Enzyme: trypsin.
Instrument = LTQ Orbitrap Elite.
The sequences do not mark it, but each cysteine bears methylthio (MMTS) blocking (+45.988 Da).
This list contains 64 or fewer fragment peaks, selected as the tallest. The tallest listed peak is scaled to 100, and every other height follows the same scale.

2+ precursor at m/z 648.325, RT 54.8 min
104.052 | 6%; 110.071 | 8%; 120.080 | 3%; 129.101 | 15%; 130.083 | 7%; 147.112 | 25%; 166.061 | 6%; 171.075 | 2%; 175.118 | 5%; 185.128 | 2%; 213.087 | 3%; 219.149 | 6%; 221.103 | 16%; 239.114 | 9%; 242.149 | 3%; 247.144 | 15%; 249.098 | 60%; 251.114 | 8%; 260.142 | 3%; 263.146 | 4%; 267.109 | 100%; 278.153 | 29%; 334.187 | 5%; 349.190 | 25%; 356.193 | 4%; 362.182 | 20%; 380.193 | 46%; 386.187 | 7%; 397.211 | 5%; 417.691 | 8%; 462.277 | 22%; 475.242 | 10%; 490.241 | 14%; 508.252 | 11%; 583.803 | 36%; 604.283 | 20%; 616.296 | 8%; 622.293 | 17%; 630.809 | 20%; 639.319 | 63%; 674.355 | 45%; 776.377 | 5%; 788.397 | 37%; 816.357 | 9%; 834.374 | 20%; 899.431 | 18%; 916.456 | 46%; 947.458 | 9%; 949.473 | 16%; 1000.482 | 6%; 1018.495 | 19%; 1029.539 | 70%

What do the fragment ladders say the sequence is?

The precursor is at m/z 648.325, its charge is 2+, and its neutral mass is 1294.635 Da.

y series | from C-terminus | start H2O + H+ (19.018):
y1 147.112: +128.094 = K
y2 278.153: +131.041 = M
y3 349.190: +71.037 = A
y4 462.277: +113.087 = L/I
y6 674.355: +212.078 = a gap that fits D + P (order open)
y7 788.397: +114.042 = N
y8 916.456: +128.059 = Q
y9 1029.539: +113.083 = L/I
The whole peptide (MH+) lies 266.10 above the last y ion, matching a gap that fits E + H (order open)

b series, read from the N-terminus, starting from a proton (1.007):
b2 267.109: +266.102 = a gap that fits E + H (order open)
b3 380.193: +113.084 = L/I
b4 508.252: +128.059 = Q
b5 622.293: +114.041 = N
b7 834.374: +212.081 = a gap that fits D + P (order open)
b8 947.458: +113.084 = L/I
b9 1018.495: +71.037 = A
Interval from the last b ion to the full peptide (MH+ less H2O): 259.14 = a gap that fits K + M (order open)

So far the sequence reads [266.102]LQN[212.081]LAMK, with masses in place of the unread parts. Each L may be isoleucine.

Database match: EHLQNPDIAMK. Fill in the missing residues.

266.102 = EH (calculated 266.102)
212.081 = PD (calculated 212.080)
Its calculated mass is 1294.634 Da, and the precursor gives 1294.635.

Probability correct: 99%
Ions assigned:
- immonium M, 104.05
- immonium H, 110.07
- y1-H2O+, 129.10
- y1+, 147.11
- internal-IA, 185.13
- internal-PD, 213.09
- a2+, 239.11
- internal-LQ, 242.15
- b2-H2O+, 249.10
- y2-H2O+, 260.14
- b2+, 267.11
- y2+, 278.15
- y3+, 349.19
- internal-LQN, 356.19
- b3-H2O+, 362.18
- b3+, 380.19
- y7-NH3++, 386.19
- internal-PDIA, 397.21
- b7++, 417.69
- y4+, 462.28
- b4-H2O+, 490.24
- b4+, 508.25
- y10++, 583.80
- b5-H2O+, 604.28
- b5+, 622.29
- p-H2O++, 639.32
- y6+, 674.36
- y7+, 788.40
- b7-H2O+, 816.36
- b7+, 834.37
- y8-NH3+, 899.43
- y8+, 916.46
- b8+, 947.46
- b9-H2O+, 1000.48
- b9+, 1018.50
- y9+, 1029.54